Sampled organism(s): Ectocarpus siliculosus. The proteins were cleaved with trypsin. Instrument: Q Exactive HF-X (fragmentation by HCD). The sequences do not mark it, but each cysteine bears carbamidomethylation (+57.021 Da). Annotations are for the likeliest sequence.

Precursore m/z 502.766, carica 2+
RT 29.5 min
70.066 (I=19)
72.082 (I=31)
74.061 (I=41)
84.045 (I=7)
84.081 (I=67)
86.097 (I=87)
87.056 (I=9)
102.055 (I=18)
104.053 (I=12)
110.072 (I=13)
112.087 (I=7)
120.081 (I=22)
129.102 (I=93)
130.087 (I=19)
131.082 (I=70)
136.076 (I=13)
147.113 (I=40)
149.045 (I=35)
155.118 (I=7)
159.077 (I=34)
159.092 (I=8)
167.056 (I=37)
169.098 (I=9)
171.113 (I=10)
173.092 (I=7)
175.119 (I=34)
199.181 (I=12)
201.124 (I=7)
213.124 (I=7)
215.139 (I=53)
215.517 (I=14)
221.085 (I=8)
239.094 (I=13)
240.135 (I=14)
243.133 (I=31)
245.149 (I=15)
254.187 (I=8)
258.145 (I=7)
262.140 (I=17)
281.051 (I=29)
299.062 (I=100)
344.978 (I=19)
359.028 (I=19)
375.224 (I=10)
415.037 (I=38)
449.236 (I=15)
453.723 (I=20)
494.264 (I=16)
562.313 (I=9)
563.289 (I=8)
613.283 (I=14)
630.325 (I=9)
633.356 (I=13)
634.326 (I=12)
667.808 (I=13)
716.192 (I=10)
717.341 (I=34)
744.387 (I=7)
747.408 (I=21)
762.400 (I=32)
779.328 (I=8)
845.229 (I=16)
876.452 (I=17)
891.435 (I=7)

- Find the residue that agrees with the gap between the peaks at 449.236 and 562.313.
  The gap equals 113.077 and corresponds to leucine or isoleucine (L/I), which has a residue mass of 113.084.

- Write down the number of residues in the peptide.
  Number of residues: 10.

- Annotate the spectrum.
  imm. E-H2O 84.045, imm. K-NH3 84.081, imm. L/I 86.097, imm. E 102.055, y1-H2O+ 129.102, y1-NH3+ 130.087, y1+ 147.113, a2+ 215.139, int. LGS-H2O 240.135, b2+ 243.133, int. LGS 258.145, y5+ 449.236, y6+ 562.313, y7+ 633.356, y8-H2O+ 744.387, y8+ 762.400, y9+ 891.435

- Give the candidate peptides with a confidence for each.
  LEEALGSASK
Certainty: 0.99

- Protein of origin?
  Uncharacterized protein (Esi_0231_0015, D7FSC2), residues 623 to 632.